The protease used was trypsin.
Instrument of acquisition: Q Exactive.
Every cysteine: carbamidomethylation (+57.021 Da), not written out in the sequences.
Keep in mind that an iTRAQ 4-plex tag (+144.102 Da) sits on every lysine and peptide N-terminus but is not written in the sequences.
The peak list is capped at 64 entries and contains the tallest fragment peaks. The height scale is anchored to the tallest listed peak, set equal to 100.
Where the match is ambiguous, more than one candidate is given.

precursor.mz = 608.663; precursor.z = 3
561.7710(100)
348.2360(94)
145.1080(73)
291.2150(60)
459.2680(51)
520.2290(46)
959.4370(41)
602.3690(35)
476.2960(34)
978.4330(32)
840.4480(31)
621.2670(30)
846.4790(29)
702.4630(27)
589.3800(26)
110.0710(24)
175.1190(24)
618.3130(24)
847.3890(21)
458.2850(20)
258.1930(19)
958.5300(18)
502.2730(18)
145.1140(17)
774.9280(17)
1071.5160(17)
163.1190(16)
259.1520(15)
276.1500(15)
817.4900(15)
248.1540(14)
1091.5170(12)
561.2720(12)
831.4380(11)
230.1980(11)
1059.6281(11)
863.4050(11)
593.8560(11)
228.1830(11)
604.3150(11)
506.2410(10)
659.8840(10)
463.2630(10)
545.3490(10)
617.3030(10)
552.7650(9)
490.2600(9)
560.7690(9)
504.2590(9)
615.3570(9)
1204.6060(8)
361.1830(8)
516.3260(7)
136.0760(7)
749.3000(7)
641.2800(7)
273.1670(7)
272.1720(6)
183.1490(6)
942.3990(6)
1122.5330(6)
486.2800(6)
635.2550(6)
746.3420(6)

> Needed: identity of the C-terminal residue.
Lysine (K).

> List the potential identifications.
MTEDNKDLIQGK (0.90)

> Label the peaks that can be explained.
561.7710 b7++; 348.2360 y2; 145.1080 cleaved tag; 291.2150 y1; 459.2680 y3-NH3; 602.3690 y8++; 476.2960 y3; 621.2670 b4; 702.4630 y5; 589.3800 y4; 618.3130 b8++; 458.2850 y3-H2O; 502.2730 int DNK; 774.9280 y11++; 276.1500 b1; 817.4900 y6; 248.1540 a1; 593.8560 y8-NH3++; 506.2410 b3; 659.8840 y9++; 545.3490 y7++; 617.3030 int DNKD; 552.7650 b7-H2O++; 504.2590 b6++; 615.3570 int NKDL; 1122.5330 b7